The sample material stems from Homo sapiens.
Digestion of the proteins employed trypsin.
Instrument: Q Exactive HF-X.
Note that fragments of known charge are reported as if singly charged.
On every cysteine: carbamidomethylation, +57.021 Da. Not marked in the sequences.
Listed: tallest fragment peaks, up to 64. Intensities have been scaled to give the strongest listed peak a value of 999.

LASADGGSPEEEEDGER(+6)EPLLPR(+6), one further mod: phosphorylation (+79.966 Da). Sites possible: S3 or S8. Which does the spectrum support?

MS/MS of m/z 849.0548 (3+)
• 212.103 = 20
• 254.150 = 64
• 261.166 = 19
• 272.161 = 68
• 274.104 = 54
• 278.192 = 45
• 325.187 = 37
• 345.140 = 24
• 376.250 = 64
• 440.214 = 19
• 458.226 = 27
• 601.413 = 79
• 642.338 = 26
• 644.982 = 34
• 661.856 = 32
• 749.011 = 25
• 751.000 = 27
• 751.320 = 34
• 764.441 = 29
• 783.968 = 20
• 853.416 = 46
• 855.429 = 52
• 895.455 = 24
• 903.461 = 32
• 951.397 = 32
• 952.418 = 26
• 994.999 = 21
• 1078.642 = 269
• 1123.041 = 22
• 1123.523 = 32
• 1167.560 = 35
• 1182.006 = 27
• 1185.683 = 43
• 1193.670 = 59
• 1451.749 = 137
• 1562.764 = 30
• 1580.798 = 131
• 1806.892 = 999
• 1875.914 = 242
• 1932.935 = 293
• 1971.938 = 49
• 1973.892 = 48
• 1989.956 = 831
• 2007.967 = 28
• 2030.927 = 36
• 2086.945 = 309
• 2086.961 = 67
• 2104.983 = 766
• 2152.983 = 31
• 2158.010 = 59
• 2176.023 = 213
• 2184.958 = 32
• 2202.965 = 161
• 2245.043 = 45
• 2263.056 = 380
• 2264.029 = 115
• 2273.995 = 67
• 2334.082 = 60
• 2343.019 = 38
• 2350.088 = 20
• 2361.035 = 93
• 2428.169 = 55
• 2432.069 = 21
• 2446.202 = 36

Modified at S8: LASADGGS(ph)PEEEEDGER(+6)EPLLPR(+6). Compatible with b3 at 272.161, y19 at 2202.965 and y20 at 2273.995: S8. Not compatible: S3.

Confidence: 99%
Fragment annotation: {"b3-H2O": 254.150, "y2-NH3": 261.166, "b3": 272.161, "SAD internal": 274.104, "y2": 278.192, "b4-H2O": 325.187, "ASAD internal": 345.140, "b5-H2O": 440.214, "b5": 458.226, "y5": 601.413, "y11(2+)": 661.856, "y14(2+)": 855.429, "y9": 1078.642, "y22-H3PO4(2+)": 1167.560, "y10": 1193.670, "y12": 1451.749, "y13": 1580.798, "y15": 1806.892, "y16-H3PO4": 1875.914, "y17-H3PO4": 1932.935, "y16": 1973.892, "y18-H3PO4": 1989.956, "y17": 2030.927, "y19-H3PO4": 2104.983, "y20-H3PO4": 2176.023, "y19-H2O": 2184.958, "y19": 2202.965, "y21-H3PO4": 2263.056, "y20": 2273.995, "y22-H3PO4": 2334.082, "y21-H2O": 2343.019, "y21": 2361.035, "y22": 2432.069}